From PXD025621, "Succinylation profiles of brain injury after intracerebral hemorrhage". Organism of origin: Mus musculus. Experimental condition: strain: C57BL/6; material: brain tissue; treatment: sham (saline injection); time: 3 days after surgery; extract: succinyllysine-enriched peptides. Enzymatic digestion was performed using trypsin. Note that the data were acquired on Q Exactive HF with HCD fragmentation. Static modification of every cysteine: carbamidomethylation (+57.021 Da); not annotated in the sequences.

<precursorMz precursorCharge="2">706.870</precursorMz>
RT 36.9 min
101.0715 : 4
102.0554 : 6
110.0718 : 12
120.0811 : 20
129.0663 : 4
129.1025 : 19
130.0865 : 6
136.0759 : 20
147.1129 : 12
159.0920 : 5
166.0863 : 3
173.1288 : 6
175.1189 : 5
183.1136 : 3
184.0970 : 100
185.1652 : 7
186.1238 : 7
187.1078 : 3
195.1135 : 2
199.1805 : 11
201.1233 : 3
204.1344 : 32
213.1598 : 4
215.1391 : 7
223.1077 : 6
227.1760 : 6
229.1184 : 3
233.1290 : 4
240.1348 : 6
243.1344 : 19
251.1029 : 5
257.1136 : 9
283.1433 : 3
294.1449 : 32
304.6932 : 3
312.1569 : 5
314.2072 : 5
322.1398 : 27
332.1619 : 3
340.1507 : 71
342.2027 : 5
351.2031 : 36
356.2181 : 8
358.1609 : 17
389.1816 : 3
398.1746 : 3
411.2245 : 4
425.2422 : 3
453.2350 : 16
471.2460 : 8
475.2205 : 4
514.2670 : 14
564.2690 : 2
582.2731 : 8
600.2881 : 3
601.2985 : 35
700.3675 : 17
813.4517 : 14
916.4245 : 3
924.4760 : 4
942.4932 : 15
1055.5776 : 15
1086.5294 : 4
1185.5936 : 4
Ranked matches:
1. EK(succ)LELVSYFGK (near certain)
Mods: succinylation on K2; Calculated mass: 1411.7235 Da; Bond coverage: 9 of 10; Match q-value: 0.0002; Measured neutral mass: 1411.725 Da; Stretches of unproven order: E1-K2
Fragment ions: 102.06: a1; 120.08: imm F; 129.10: y1-H2O; 130.09: y1-NH3; 136.08: imm Y; 147.11: y1; 185.17: int. LV-CO; 186.12: y2-H2O; 187.11: y2-NH3; 204.13: y2; 213.16: int. LV; 215.14: int. LE-CO; 223.11: int. SY-CO; 243.13: int. LE; 251.10: int. SY; 314.21: int. K(succ)L-CO; 340.15: b2-H2O; 342.20: int. K(succ)L; 351.20: y3; 356.22: int. LEL; 358.16: b2; 398.17: int. SYF; 453.24: b3-H2O; 471.25: b3; 514.27: y4; 582.27: b4-H2O; 600.29: b4; 601.30: y5; 700.37: y6; 813.45: y7; 924.48: y8-H2O; 942.49: y8; 1055.58: y9